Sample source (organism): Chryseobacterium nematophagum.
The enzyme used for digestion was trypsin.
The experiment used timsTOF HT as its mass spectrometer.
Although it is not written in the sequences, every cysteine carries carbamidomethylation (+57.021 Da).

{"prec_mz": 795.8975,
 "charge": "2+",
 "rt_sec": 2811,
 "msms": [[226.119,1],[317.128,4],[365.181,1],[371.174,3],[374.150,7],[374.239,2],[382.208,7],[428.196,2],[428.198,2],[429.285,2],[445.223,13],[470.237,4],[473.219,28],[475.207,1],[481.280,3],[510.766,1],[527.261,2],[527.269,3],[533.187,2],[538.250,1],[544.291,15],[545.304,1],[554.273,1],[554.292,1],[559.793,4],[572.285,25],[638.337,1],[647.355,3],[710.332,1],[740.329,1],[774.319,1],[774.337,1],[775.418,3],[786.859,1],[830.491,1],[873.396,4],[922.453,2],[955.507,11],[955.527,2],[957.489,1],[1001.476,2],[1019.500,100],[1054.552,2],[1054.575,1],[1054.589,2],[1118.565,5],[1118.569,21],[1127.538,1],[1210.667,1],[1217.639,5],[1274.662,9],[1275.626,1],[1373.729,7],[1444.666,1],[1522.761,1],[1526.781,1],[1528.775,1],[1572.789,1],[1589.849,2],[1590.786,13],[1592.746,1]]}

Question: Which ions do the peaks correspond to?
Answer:
* 374.239 = y3 +QVK
* 647.355 = y5 +CL
* 775.418 = y6 +Q
* 922.453 = y7 +M[+15.9949]
* 1019.500 = y8 +P
* 1118.569 = y9 +V
* 559.793 = y9 2+
* 1217.639 = y10 +V
* 1274.662 = y11 +G
* 1373.729 = y12 +V
* 317.128 = b3 +GCV
* 374.150 = b4 +G
* 473.219 = b5 +V
* 572.285 = b6 +V
* 1444.666 = b13
* 955.507 = y8-CH4SO
* 1054.575 = y9-CH4SO
* 1210.667 = y11-CH4SO
* 554.273 = b6-H2O
* 445.223 = a5
* 544.291 = a6
* 1590.786 = parent
* 533.187 = int. PM[+15.9949]QC

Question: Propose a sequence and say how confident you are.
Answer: GCVGVVPM[+15.9949]QCLQVK, 99%

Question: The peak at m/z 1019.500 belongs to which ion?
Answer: m/z: 1019.500 | Ion: y8 | Description: the last 8 residues (PMQCLQVK), charge 1+

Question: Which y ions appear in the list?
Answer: y3, y5, y6, y7, y8, y9, y10, y11 and y12.

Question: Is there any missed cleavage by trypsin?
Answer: No, none.

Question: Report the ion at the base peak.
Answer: m/z: 1019.500 | Ion: y8 | Description: the last 8 residues (PMQCLQVK), charge 1+